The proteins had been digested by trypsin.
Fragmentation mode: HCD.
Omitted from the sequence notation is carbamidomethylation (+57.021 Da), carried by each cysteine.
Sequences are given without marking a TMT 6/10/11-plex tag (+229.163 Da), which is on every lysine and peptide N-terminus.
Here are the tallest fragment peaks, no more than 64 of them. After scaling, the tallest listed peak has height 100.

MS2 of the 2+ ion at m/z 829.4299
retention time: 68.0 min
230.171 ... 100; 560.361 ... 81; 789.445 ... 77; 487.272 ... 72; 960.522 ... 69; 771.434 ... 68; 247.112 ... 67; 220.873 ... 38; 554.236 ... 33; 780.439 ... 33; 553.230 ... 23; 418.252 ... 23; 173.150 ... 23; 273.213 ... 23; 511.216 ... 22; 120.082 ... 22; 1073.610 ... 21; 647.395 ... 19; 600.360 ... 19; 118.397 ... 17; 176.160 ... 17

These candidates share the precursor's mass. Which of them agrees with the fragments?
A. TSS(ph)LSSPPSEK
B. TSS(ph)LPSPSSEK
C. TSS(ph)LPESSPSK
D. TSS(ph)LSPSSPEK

Option C: TSS(ph)LPESSPSK. For the b and y ions, the match counts are 3 for A, 3 for B, 5 for C and 3 for D.

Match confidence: high, 95%
Labelled peaks: 230.171: intact tag | 560.361: y3 | 487.272: b3-H3PO4 | 960.522: y7 | 780.439: prec-H3PO4++ | 418.252: b2 | 1073.610: y8 | 647.395: y4 | 600.360: b4-H3PO4